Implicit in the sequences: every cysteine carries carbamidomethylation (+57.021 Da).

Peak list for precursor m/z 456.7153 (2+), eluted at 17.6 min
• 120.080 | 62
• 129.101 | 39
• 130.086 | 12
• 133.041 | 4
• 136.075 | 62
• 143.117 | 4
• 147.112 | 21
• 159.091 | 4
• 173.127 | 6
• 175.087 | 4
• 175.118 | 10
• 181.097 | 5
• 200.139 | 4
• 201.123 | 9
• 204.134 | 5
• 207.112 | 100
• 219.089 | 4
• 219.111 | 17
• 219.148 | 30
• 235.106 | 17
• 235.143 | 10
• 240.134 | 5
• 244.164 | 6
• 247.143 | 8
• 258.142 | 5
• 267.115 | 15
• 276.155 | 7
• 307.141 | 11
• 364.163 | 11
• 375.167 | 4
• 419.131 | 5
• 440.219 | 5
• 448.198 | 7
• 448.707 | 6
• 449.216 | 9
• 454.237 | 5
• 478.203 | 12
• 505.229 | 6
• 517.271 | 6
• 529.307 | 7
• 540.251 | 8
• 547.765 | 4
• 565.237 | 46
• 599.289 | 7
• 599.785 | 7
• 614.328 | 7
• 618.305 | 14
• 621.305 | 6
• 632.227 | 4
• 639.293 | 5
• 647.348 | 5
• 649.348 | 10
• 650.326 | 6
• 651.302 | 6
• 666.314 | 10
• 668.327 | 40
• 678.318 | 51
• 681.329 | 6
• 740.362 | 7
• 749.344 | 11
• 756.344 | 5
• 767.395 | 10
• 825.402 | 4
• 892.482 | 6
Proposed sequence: SFISNGCK
ID confidence: firm
Molecular formula: C38H61N11O13S | Precursor error: -1.2 ppm | Precursor neutral mass: 911.416 Da | Residues whose order the peaks leave open: S1-F2
Fragment ions: 120.080 = imm(F); 129.101 = y1-H2O+; 130.086 = y1-NH3+; 133.041 = imm(C(cam)); 147.112 = y1+; 173.127 = int IS-CO; 201.123 = int IS; 207.112 = a2+; 235.106 = b2+; 307.141 = y2+; 364.163 = y3+; 419.131 = int SNGC; 448.198 = precursor-NH3++; 478.203 = y4+; 565.237 = y5+; 678.318 = y6+

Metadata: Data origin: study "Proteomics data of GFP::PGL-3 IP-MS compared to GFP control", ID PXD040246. organism=Caenorhabditis elegans. The sample: material: embryos; treatment: heat stress (26 °C); extract: GFP-Trap immunoprecipitation. Digested with trypsin. Setup: Orbitrap Exploris 480, HCD.